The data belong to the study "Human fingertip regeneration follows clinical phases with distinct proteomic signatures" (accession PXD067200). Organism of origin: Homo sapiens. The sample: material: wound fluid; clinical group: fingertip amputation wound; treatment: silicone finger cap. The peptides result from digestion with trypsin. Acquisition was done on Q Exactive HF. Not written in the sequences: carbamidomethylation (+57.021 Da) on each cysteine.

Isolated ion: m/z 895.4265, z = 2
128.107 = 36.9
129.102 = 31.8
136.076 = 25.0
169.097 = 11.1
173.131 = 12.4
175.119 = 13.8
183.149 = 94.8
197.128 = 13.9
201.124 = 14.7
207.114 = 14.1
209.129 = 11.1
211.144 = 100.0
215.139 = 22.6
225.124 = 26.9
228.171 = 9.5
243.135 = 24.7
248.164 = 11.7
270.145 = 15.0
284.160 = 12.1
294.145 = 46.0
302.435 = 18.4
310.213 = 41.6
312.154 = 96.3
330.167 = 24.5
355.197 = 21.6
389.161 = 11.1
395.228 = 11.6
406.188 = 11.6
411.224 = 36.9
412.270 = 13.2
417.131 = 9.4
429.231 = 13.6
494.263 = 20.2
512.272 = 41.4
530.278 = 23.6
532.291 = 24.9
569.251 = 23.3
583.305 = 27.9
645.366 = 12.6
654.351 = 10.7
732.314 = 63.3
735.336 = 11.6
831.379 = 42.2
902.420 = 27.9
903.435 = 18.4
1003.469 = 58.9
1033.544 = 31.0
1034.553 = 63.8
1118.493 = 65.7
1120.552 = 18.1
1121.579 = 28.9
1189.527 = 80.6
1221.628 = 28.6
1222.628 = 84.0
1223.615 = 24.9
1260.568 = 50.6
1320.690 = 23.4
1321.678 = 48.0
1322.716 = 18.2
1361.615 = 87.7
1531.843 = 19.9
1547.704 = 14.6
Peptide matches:
#1 (ac)-LSSVTAADTAVYYCAR: 85%
Mods: acetylation on the N-terminus
Chemical formula: C77H120N20O27S
Precursor error: +1.8 ppm
Bond coverage: 13 of 15
Precursor neutral mass: 1788.838 Da
Order taken from the database: L1-S2, C14-A15
Assigned peaks: 312.15 (b3-H2O), 1361.62 (y12), 1189.53 (y10), 1118.49 (y9), 732.31 (y5), 1003.47 (y8), 1260.57 (y11), 831.38 (y6), 512.27 (b5-H2O), 128.11 (a1), 411.22 (b4-H2O), 902.42 (y7), 583.31 (b6-H2O), 225.12 (b2-H2O), 136.08 (imm. Y), 243.14 (b2), 330.17 (b3), 530.28 (b5), 569.25 (y4), 215.14 (a2), 201.12 (int VT), 1547.70 (y14), 175.12 (y1), 429.23 (b4), 173.13 (int VT-CO), 406.19 (y3), 389.16 (y3-NH3), 654.35 (b7-H2O)